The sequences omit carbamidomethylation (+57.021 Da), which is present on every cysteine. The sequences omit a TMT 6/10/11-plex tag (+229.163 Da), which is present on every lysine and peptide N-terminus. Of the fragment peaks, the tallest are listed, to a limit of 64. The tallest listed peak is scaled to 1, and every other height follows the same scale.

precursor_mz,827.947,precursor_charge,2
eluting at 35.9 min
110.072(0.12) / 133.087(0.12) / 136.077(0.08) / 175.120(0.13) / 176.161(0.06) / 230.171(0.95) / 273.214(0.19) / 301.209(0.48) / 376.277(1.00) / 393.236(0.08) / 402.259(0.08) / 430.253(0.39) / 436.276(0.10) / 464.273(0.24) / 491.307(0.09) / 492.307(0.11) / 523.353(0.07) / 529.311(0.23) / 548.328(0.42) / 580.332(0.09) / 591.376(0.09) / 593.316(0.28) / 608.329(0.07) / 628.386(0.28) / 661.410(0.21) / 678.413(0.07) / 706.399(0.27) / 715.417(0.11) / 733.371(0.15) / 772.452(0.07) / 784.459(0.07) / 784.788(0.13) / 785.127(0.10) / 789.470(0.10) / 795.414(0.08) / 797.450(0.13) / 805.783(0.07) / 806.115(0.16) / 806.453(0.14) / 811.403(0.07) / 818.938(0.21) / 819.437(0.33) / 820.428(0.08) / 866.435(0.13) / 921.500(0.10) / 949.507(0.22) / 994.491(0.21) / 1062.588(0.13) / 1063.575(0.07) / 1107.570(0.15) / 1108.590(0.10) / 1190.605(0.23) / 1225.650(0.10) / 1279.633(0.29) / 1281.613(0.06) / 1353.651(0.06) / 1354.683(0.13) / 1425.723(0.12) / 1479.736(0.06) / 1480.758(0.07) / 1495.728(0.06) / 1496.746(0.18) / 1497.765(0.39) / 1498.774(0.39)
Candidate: AEYLCQIGDK (secure, 99%)
Modifications: only the fixed ones
Formula: C67[13C]8H121N15[15N]2O22S
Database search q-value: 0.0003
Protein: 26S proteasome non-ATPase regulatory subunit 6 (Psmd6, Q99JI4)
Protein positions: 108-117
Taxon: Mus musculus
Measured neutral mass: 1653.879 Da
Order not fixed by the main ion series: none
Assignments: 376.28: y1, 230.17: tag ion, 301.21: b1, 548.33: y3, 430.25: b2, 819.44: precursor-NH3²⁺, 1279.63: b9, 593.32: b3, 706.40: b4, 949.51: y6, 994.49: b6, 818.94: precursor-H2O²⁺, 661.41: y4, 273.21: a1, 1107.57: b7, 866.44: b5, 1062.59: y7, 1354.68: y9, 1225.65: y8, 789.47: y5, 491.31: y2, 402.26: a2, 136.08: immonium Y, 772.45: y5-NH3

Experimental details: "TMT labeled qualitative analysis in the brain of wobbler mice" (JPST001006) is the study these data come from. The biological source of the sample is Mus musculus. Sample details: material: brain; tmt mix: wobbler and wild type; fraction: 12. Digestion enzyme: trypsin. The data come from Q Exactive.